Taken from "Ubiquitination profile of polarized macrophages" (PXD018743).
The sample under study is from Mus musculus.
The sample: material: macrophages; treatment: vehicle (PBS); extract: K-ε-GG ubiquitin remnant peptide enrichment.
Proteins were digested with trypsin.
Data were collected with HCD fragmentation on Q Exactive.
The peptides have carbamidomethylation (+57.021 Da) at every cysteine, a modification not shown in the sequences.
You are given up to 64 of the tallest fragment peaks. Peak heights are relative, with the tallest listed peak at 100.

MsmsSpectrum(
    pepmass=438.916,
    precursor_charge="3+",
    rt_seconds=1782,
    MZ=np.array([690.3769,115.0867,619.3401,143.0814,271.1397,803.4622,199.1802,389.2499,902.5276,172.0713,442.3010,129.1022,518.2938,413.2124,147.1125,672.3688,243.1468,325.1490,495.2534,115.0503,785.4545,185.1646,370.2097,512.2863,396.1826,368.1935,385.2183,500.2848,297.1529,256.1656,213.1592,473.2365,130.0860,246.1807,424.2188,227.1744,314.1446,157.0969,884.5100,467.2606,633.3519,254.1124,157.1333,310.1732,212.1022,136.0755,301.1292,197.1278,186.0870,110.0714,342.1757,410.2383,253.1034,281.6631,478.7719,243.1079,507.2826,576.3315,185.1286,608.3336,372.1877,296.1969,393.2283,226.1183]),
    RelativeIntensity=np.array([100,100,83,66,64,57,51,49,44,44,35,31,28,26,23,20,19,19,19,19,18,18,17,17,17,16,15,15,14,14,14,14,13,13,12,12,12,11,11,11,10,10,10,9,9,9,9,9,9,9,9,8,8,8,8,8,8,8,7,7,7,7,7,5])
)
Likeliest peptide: AANGVVLATEK(gg)K (confident, 99%)
Molecular formula: C56H99N17O19
Measured neutral mass: 1313.726 Da
Stretches of unproven order: N3-G4
Fragment matches: 115.0867 (a2), 129.1022 (y1-18), 130.0860 (y1-17), 143.0814 (b2), 147.1125 (y1), 157.0969 (int. GV), 157.1333 (int. LA-28), 172.0713 (int. NG), 185.1286 (int. LA), 185.1646 (int. VL-28), 186.0870 (int. AN), 213.1592 (int. VL), 243.1079 (int. ANG), 256.1656 (int. GVV), 271.1397 (int. NGV), 310.1732 (y4^2), 314.1446 (b4), 342.1757 (int. ANGV), 370.2097 (int. NGVV), 372.1877 (int. EK(gg)), 385.2183 (a5), 389.2499 (y2), 393.2283 (y6-18^2), 396.1826 (b5-17), 413.2124 (b5), 473.2365 (int. TEK(gg)), 495.2534 (b6-17), 500.2848 (y3-18), 512.2863 (b6), 518.2938 (y3), 608.3336 (b7-17), 619.3401 (y4), 672.3688 (y5-18), 690.3769 (y5), 785.4545 (y6-18), 803.4622 (y6), 884.5100 (y7-18), 902.5276 (y7)